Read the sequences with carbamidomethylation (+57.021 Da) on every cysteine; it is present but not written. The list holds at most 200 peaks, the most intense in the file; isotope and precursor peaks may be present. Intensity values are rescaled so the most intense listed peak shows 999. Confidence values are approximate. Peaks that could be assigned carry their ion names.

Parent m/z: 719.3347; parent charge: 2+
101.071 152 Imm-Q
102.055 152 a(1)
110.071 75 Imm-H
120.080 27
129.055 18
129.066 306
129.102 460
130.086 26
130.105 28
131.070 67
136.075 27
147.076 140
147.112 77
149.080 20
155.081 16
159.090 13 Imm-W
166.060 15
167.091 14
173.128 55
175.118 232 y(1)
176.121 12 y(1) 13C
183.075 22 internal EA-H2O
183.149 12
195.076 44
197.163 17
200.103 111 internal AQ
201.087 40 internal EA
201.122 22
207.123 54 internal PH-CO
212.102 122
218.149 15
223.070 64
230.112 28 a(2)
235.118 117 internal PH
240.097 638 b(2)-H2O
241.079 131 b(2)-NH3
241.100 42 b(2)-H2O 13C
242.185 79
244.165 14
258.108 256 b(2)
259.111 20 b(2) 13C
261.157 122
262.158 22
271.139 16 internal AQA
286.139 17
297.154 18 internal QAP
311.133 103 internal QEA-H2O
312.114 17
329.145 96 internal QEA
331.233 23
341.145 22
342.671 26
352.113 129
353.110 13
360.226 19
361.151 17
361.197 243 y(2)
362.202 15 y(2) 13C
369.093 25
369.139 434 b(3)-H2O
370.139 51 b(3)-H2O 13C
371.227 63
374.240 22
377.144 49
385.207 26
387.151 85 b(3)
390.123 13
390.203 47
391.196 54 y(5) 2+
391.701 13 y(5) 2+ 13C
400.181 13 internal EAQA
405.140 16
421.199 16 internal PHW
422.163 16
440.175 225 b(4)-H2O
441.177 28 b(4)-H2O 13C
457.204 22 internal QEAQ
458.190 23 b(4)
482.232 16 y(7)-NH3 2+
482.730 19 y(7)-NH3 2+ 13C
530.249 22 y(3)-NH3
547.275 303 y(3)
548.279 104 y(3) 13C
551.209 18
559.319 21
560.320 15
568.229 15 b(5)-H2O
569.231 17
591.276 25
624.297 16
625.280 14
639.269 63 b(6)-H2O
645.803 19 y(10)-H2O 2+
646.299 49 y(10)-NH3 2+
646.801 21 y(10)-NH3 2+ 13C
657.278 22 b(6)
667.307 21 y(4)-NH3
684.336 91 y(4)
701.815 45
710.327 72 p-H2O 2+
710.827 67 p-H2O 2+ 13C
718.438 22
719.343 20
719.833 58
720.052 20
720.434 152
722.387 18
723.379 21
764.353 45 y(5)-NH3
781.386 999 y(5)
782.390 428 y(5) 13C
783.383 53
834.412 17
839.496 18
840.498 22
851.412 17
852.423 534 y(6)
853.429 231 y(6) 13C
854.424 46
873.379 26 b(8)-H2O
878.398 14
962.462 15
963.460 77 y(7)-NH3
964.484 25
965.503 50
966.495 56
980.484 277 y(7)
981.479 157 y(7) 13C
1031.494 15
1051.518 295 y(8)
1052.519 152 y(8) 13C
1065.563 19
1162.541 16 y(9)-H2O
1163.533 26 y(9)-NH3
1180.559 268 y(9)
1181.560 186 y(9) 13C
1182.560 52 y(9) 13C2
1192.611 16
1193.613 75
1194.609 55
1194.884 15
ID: EQEAQAPHWWR [almost certain, 99%]
Modified residues: none; Elemental formula: C65H88N20O18; Calculated mass: 1436.6585 Da; Precursor mass error: -2.6 ppm; Protein: Large ribosomal subunit protein mL38 (MRPL38, Q96DV4); Residues: 62-72; Taxon: Homo sapiens; Neutral mass: 1436.655 Da; Residues whose order the peaks leave open: E1-Q2

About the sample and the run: Species of origin: Homo sapiens. Conditions of this sample: run type: fraction series; strain: HCCLM3; material: cells; health: hepatocellular carcinoma; method: Q Exactive, data-dependent LC-MS/MS. Note that fragmentation was by HCD.